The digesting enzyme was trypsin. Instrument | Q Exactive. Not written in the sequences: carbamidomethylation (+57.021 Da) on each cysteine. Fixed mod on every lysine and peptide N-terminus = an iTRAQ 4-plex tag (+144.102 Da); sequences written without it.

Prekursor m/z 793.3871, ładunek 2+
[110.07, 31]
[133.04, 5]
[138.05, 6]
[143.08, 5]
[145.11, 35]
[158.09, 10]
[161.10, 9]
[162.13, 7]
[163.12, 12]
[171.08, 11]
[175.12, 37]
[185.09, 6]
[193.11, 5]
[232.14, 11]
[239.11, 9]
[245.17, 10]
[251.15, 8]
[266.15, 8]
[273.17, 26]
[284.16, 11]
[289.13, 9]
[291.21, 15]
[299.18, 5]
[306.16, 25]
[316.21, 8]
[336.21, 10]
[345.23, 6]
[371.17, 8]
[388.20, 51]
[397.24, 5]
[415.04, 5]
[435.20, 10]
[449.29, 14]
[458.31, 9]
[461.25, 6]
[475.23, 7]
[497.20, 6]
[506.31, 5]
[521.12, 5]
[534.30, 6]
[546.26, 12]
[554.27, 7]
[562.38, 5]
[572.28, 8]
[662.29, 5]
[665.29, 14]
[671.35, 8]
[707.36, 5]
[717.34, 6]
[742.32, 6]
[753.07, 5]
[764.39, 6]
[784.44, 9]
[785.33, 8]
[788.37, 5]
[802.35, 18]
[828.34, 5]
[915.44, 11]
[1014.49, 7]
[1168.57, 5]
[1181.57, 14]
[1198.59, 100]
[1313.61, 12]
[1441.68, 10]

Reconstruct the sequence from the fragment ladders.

At charge 2+, a precursor m/z of 793.3871 gives a neutral mass of 1584.760 Da.

y ions, from the C-terminus, starting at water plus a proton (19.018):
y1 175.12: +156.10 = R
y2 306.16: +131.04 = M
y3 435.20: +129.04 = E
y5 665.29: +230.09 = a gap that could be E + T, or M + V
y6 802.35: +137.06 = H
y7 915.44: +113.09 = L/I
y8 1014.49: +99.05 = V
y10 1198.59: +184.10 = a gap that could be P + S
y11 1313.61: +115.02 = D
Last y ion to MH+: 272.16 = Q with the terminal +144.10

b ladder, read from the N-terminal end, beginning with a proton (1.007):
b1 273.17: +272.16 = Q with the terminal +144.10
b2 388.20: +115.03 = D
b4 572.28: +184.08 = a gap that could be P + S
b5 671.35: +99.07 = V
b6 784.44: +113.09 = L/I

That gives QD[184.08 Da]VLH[230.09 Da]EMR; these steps do not settle the rest. Leu and Ile weigh the same, so both are written L.

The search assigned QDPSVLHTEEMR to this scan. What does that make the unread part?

184.08 Da is PS, whose residues add up to 184.085.
230.09 Da is TE, whose residues add up to 230.090.
The whole peptide comes to 1584.769 Da, against 1584.760 measured.

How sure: confident, 99%
Identified fragments: {"imm(H)": 110.07, "intact tag": 145.11, "y1-NH3": 158.09, "y1": 175.12, "int PS": 185.09, "int HT": 239.11, "a1": 245.17, "int LH": 251.15, "int PSV-H2O": 266.15, "b1": 273.17, "int PSV": 284.16, "y2-NH3": 289.13, "y2": 306.16, "b2-NH3": 371.17, "b2": 388.20, "int PSVL": 397.24, "y3": 435.20, "b7²⁺": 461.25, "int HTEE": 497.20, "int PSVLH": 534.30, "b4-H2O": 554.27, "b4": 572.28, "y5": 665.29, "b5": 671.35, "b6": 784.44, "y6-NH3": 785.33, "y6": 802.35, "y7": 915.44, "y8": 1014.49, "y10-NH3": 1181.57, "y10": 1198.59, "y11": 1313.61}